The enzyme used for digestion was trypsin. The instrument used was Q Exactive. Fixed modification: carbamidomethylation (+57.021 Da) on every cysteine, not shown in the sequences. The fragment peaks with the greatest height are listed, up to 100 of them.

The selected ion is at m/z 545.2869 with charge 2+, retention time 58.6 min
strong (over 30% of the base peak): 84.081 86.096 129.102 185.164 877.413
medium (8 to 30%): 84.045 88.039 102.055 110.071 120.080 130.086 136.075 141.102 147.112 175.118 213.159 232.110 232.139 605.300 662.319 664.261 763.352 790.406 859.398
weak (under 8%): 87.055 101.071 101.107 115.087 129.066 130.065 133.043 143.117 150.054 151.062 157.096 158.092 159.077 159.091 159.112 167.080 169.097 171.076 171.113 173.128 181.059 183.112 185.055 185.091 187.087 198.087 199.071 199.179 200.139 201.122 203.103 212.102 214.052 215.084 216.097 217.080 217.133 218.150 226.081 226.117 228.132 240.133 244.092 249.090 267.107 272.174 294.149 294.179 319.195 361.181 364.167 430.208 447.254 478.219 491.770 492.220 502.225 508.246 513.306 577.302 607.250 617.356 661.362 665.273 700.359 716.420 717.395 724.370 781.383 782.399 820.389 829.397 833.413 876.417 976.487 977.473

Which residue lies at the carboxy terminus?
That is arginine (R).

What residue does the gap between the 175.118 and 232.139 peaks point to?
The spacing comes out at 57.021. That corresponds to glycine (G), residue mass 57.021.

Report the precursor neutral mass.
(m/z − 1.00728) × 2 = 1088.559 Da.

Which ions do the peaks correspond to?
- y1 +R, 175.118
- y2 +G, 232.139
- y3 +E, 361.181
- y4 +F, 508.246
- y5 +P, 605.300
- y6 +G, 662.319
- y8 +GT, 820.389
- y9 +G, 877.413
- y10 +V, 976.487
- b2 +LV, 213.159
- y1-NH3, 158.092
- y5-H2O^2+, 294.149
- y9-H2O, 859.398
- y9-H2O^2+, 430.208
- a2, 185.164
- internal VG-CO, 129.102
- internal VG, 157.096
- internal GT, 159.077
- internal GGT-H2O, 198.087
- internal GGT, 216.097
- E-H2O immonium, 84.045
- L/I immonium, 86.096
- E immonium, 102.055
- F immonium, 120.080

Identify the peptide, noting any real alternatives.
LVGGTGPFEGR [0.99]
Apparently also in the isolation window: TM[Oxidation]EYLHEVAVQTAK/3 at m/z 545.94, with y1 147.112, y2 218.150, b2 249.090, y3 319.195, y4 447.254, y6 617.356, y7 716.420